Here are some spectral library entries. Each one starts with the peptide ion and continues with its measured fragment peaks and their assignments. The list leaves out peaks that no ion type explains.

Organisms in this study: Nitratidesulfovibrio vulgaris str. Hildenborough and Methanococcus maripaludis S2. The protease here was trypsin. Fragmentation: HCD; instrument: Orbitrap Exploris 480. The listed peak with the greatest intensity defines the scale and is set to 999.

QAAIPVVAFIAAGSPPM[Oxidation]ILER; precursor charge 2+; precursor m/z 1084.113
[101.072,78] a1+
[120.081,97] imm(F)
[169.134,124] internal-PV-CO
[175.120,130] y1+
[183.078,42] b2-NH3+
[197.129,143] internal-PV
[200.104,526] b2+
[243.147,117] a3+
[253.130,127] b3-H2O+
[254.116,75] b3-NH3+
[271.141,999] b3+
[296.198,198] internal-PVV
[356.232,166] a4+
[366.215,242] b4-H2O+
[384.225,388] b4+
[417.247,55] y3+
[514.305,242] internal-PVVAF
[563.318,60] b6-NH3+
[580.346,60] b6+
[627.393,134] internal-PVVAFI
[662.387,53] b7-NH3+
[679.414,54] b7+
[733.420,55] b8-NH3+
[750.450,65] b8+
[807.477,193] y7-CH4SO+
[871.475,476] y7+
[897.528,110] b9+
[951.531,205] y9-CH4SO+
[958.511,154] y8+
[1010.605,45] b10+
[1015.530,432] y9+
[1022.572,162] y10-CH4SO+
[1075.103,55] p-H2O++
[1075.596,128] p-NH3++
[1086.566,361] y10+
[1093.607,207] y11-CH4SO+
[1157.604,495] y11+
[1206.682,106] y12-CH4SO+
[1270.691,227] y12+
[1353.755,109] y13-CH4SO+
[1417.759,196] y13+
[1488.792,221] y14+
[1523.859,57] y15-CH4SO+
[1587.856,72] y15+
[1588.847,105] y15+ iso1
[1783.996,385] y17+
Confidence in the match: 99%

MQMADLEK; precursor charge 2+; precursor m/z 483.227
[101.071,28] imm(Q)
[102.056,16] imm(E)
[104.053,947] imm(M)
[129.102,78] y1-H2O+
[130.086,52] y1-NH3+
[147.113,138] y1+
[201.125,14] internal-DL-CO
[203.085,16] internal-MA
[229.119,22] internal-DL
[232.113,36] a2+
[243.080,151] b2-NH3+
[243.135,27] internal-LE
[258.145,76] y2-H2O+
[260.107,362] b2+
[276.155,119] y2+
[288.158,14] y5++
[300.156,30] internal-ADL
[318.112,153] internal-MAD
[358.162,29] internal-DLE
[389.241,198] y3+
[391.148,28] b3+
[408.700,197] y7-H2O++
[417.708,15] y7++
[431.198,43] internal-MADL
[446.173,22] internal-QMAD
[474.711,30] p-NH3++
[486.257,12] y4-H2O+
[504.266,136] y4+
[575.304,310] y5+
[577.209,16] b5+
[706.345,999] y6+
[816.397,76] y7-H2O+
[817.379,436] y7-NH3+
[834.404,241] y7+
Confidence in the match: 99%

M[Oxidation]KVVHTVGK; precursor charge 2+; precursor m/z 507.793
[110.072,64] imm(H)
[129.102,520] y1-H2O+
[130.087,57] y1-NH3+
[147.113,185] y1+
[186.124,113] y2-H2O+
[204.135,704] y2+
[212.140,369] b2-CH4SO+
[237.135,35] internal-VH
[239.114,48] internal-HT
[276.138,357] b2+
[303.203,199] y3+
[306.172,89] b5++
[311.210,89] b3-CH4SO+
[338.185,90] internal-VHT
[347.691,127] b6-H2O++
[356.695,166] b6++
[375.207,375] b3+
[386.243,49] y4-H2O+
[404.251,290] y4+
[434.744,40] b8++
[437.251,88] internal-VVHT
[474.276,141] b4+
[475.794,999] p-CH4SO++
[498.788,368] p-H2O++
[523.299,116] y5-H2O+
[541.310,366] y5+
[547.337,86] b5-CH4SO+
[611.336,149] b5+
[622.364,101] y6-H2O+
[640.378,700] y6+
[694.366,41] b6-H2O+
[712.382,151] b6+
[721.435,93] y7-H2O+
[739.448,936] y7+
[747.457,111] b7-CH4SO+
[793.441,103] b7-H2O+
[811.459,222] b7+
[867.539,165] y8+
Confidence in the match: 99%

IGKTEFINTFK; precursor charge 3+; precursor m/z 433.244
[102.055,99] imm(E)
[120.081,424] imm(F)
[129.102,999] y1-H2O+
[130.087,139] y1-NH3+
[141.103,41] b3-H2O++
[147.113,266] y1+
[186.124,503] internal-GK
[203.103,30] internal-TE-CO
[216.099,85] internal-NT
[231.098,49] internal-TE
[269.163,44] internal-GKT-H2O
[287.172,79] internal-GKT
[294.182,245] y2+
[299.209,31] b3+
[329.183,31] internal-INT
[338.689,34] b6++
[363.169,29] internal-NTF
[378.167,94] internal-TEF
[395.230,195] y3+
[400.258,35] b4+
[491.260,110] y4-H2O+
[492.247,147] y4-NH3+
[506.266,27] internal-KTEF
[509.273,650] y4+
[529.300,98] b5+
[564.308,72] y9++
[583.816,232] y10-H2O++
[592.821,507] y10++
[622.357,320] y5+
[658.355,79] b6-H2O+
[676.369,373] b6+
[769.427,255] y6+
[880.461,40] y7-H2O+
[898.469,267] y7+
[981.508,146] y8-H2O+
[999.516,666] y8+
Confidence in the match: 99%

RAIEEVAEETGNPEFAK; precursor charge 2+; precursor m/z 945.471
[120.081,77] imm(F)
[129.103,185] y1-H2O+
[130.087,70] y1-NH3+
[147.114,183] y1+
[199.108,51] internal-PE-CO
[200.140,35] y2-H2O+
[218.151,234] y2+
[227.104,228] internal-PE
[365.220,345] y3+
[374.173,154] internal-PEF
[445.208,77] internal-PEFA
[470.273,92] b4+
[564.783,40] b10++
[573.305,33] y5-H2O+
[584.286,82] b11-H2O++
[591.316,609] y5+
[599.318,133] b5+
[650.314,109] b12++
[698.385,178] b6+
[698.839,55] b13++
[705.357,55] y6+
[754.845,90] b14-NH3++
[762.382,92] y7+
[763.370,108] b14++
[769.432,135] b7+
[828.378,64] b15-NH3++
[863.423,205] y8+
[881.436,36] b8-NH3+
[898.468,202] b8+
[936.468,377] p-H2O++
[936.960,581] p-NH3++
[992.476,48] y9+
[1027.514,267] b9+
[1103.510,32] y10-H2O+
[1121.513,53] y10+
[1128.565,141] b10+
[1185.593,169] b11+
[1192.567,68] y11+
[1271.624,86] a12+
[1282.597,80] b12-NH3+
[1291.618,48] y12+
[1299.625,999] b12+
[1420.651,49] y13+
[1525.728,308] b14+
[1654.755,33] b15-H2O+
[1655.784,57] b15-NH3+
[1672.820,122] b15+
[1743.838,90] b16+
Confidence in the match: 99%